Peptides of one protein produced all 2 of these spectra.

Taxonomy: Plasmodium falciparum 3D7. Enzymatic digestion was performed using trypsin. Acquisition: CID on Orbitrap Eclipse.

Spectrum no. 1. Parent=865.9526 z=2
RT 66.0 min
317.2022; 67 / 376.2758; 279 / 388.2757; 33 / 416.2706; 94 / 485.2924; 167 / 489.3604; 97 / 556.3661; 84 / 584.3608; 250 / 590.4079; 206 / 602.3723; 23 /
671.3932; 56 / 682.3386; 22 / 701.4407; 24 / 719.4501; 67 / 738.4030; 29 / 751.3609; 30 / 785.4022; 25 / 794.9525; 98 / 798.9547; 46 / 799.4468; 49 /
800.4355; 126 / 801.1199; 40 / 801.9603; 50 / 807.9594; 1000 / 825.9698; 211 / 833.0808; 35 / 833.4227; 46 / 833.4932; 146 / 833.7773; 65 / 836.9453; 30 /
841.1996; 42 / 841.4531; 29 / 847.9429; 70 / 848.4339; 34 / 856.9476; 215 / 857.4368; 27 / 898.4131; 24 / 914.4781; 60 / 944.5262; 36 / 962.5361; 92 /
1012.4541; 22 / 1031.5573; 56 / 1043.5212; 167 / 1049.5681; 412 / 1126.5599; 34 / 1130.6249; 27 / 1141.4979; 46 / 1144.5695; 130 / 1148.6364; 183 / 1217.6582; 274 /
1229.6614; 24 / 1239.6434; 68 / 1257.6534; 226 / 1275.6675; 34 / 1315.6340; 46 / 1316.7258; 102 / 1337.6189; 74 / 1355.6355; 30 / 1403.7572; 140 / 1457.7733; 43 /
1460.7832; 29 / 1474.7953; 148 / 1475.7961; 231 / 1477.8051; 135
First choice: (tmt)-SVS(ph)VSENETIK(tmt)
Conf.: high, 99%
Other possibilities: nothing close
Ion assignments:
mz,ion
376.2758,y1
489.3604,y2
590.4079,y3
719.4501,y4
833.4932,y5
962.5361,y6
1049.5681,y7
1148.6364,y8
1315.6340,y9
317.2022,b1
416.2706,b2
682.3386,b4
898.4131,b6
1012.4541,b7
1141.4979,b8
1355.6355,b10
701.4407,y4-H2O
944.5262,y6-H2O
1031.5573,y7-H2O
1130.6249,y8-H2O
1217.6582,y9-H3PO4
1316.7258,y10-H3PO4
485.2924,b3-H3PO4
584.3608,b4-H3PO4
671.3932,b5-H3PO4
751.3609,b5-H2O
800.4355,b6-H3PO4
914.4781,b7-H3PO4
1043.5212,b8-H3PO4
1144.5695,b9-H3PO4
1257.6534,b10-H3PO4
1337.6189,b10-H2O
388.2757,a2
856.9476,parent-H2O++
857.4368,parent-NH3++

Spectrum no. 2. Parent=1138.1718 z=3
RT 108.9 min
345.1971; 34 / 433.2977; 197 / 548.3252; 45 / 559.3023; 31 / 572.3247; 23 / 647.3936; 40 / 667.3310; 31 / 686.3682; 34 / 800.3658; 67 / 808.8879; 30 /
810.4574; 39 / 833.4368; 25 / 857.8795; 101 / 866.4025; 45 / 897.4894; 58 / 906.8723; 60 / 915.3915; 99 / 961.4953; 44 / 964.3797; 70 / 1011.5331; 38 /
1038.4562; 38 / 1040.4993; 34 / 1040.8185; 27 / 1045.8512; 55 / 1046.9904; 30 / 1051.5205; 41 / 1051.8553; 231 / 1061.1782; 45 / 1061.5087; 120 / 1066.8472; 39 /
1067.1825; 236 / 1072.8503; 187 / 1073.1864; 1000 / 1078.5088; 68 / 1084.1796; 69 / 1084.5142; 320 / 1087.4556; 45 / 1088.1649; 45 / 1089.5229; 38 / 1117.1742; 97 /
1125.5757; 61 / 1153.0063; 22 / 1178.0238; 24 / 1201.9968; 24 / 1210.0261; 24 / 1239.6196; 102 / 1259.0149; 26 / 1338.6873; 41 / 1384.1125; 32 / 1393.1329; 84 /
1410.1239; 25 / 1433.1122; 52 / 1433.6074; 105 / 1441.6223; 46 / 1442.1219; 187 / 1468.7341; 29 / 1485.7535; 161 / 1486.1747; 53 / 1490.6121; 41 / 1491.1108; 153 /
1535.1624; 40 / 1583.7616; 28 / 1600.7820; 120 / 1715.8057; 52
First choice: (tmt)-DNINFQRS(ph)M(ox)S(ph)VDDFVNNNSYVDGK(tmt)
Conf.: high, 99%
Other possibilities: nothing close
Ion assignments:
mz,ion
433.2977,y2
548.3252,y3
647.3936,y4
810.4574,y5
897.4894,y6
1011.5331,y7
1125.5757,y8
1239.6196,y9
1338.6873,y10
1485.7535,y11
1600.7820,y12
1715.8057,y13
345.1971,b1
572.3247,b3
686.3682,b4
833.4368,b5
961.4953,b6
559.3023,b7++
906.8723,b12++
964.3797,b13++
1087.4556,b15++
1490.6121,b22++
1468.7341,y11-NH3
1583.7616,y12-NH3
667.3310,b9-H3PO4++
800.3658,b11-H3PO4++
857.8795,b12-H3PO4++
915.3915,b13-H3PO4++
1038.4562,b15-H3PO4++
1384.1125,b21-H3PO4++
1441.6223,b22-H3PO4++

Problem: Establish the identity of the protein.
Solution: Inner membrane complex protein 1f, putative (PF3D7_1351700, A0A5K1K988).

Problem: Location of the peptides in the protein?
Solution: SVSVSENETIK (540-550), DNINFQRSMSVDDFVNNNSYVDGK (879-902).

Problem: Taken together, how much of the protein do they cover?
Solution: Residue count: 35 covered of 1318 total (3%).